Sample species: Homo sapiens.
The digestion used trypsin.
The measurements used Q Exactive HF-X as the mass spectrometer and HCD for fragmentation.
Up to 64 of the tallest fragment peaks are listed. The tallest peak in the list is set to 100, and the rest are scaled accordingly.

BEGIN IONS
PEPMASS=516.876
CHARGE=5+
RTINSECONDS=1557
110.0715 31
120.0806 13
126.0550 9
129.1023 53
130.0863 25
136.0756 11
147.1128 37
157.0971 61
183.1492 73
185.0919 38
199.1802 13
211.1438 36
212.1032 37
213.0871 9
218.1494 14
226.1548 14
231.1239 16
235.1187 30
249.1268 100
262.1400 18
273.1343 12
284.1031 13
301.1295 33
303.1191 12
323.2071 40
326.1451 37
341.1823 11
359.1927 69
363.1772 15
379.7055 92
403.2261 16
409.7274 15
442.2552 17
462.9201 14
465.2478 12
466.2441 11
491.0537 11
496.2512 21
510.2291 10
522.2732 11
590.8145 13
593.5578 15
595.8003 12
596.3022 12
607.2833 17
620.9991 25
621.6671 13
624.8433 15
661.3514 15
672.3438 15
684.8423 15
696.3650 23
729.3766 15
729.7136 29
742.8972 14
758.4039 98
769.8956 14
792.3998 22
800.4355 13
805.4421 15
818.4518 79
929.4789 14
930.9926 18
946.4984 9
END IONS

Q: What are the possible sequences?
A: LPPSPNNPPKFPNPHQPPKHPDK, 0.99

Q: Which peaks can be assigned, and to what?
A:
818.4518	y7
183.1492	a2
359.1927	y3
157.0971	internal-PS-CO
129.1023	y1-H2O
323.2071	internal-PPK
185.0919	internal-PS
326.1451	internal-PNN
147.1128	y1
212.1032	internal-PN
211.1438	b2
110.0715	immonium H
235.1187	internal-PH
729.7136	y19+++ 13C
620.9991	y16+++
130.0863	y1-NH3
696.3650	y12++
496.2512	y4
930.9926	y16++
262.1400	y2
607.2833	internal-PPSPNN
729.3766	y19+++
672.3438	internal-PPKHPD
409.7274	y7++
363.1772	internal-PHQ
929.4789	y8-NH3
226.1548	internal-PK
769.8956	y13++
800.4355	y7-H2O
120.0806	immonium F
590.8145	y10++
465.2478	y8-NH3++
341.1823	y3-H2O
510.2291	internal-PSPNN
213.0871	internal-PD

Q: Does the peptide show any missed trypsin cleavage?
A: Cleavage did not occur after K10 and K19; the total is 2.

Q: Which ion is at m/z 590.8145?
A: m/z 590.8145 is assigned as y10++, that is, the last 10 residues (PHQPPKHPDK), charge 2+.

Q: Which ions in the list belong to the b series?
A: b2.